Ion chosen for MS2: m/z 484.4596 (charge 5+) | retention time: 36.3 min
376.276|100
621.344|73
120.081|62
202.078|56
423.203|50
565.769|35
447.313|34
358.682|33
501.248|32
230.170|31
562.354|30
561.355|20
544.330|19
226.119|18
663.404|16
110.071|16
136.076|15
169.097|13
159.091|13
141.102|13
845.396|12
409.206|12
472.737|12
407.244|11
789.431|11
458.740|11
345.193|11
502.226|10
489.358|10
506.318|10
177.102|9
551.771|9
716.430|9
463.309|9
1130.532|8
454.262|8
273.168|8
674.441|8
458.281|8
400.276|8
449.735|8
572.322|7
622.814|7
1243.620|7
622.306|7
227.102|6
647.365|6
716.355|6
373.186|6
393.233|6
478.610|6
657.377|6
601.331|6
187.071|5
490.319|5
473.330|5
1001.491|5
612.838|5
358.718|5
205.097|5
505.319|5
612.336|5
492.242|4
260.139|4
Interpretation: [TMT6plex]-SHFDEVGELPAGFELNAK[TMT6plex], probability 99%
PTMs: a TMT 6/10/11-plex tag on the N-terminus and a TMT 6/10/11-plex tag on K18
Chemical formula: C104[13C]8H170N24[15N]2O33
Cleavages seen: 12 of 17
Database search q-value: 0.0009
Source protein: GMP synthase [glutamine-hydrolyzing] (guaA, A0A1Z3VYQ0)
Neutral mass: 2417.262 Da
Termini: one end was not made by the enzyme
Residues the ladder does not order: S1-H2, P10-E14
What each peak is:
ion	m/z
imm. H	110.071
imm. F	120.081
internal PA-CO	141.102
internal PA	169.097
internal GF-CO	177.102
internal GE	187.071
internal GF	205.097
internal PAG	226.119
intact tag	230.170
b4²⁺	358.682
internal PAGF	373.186
y1	376.276
b5²⁺	423.203
y2	447.313
b2	454.262
b6²⁺	472.737
b7-H2O²⁺	492.242
b7²⁺	501.248
internal PAGFE	502.226
y3-NH3	544.330
y3	561.355
b8²⁺	565.769
b3	601.331
b9²⁺	622.306
y4	674.441
b4	716.355
b5	845.396
b7	1001.491
b8	1130.532
b9	1243.620

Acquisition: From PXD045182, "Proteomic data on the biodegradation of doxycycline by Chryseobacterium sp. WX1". The sample analysed here came from Chryseobacterium sp. P567. The sample: strain: WX1; material: cells; time: 24 h; medium: doxycycline degradation medium. The enzyme used for digestion was trypsin. Fragmentation was carried out by HCD, with Orbitrap Exploris 480 as the instrument.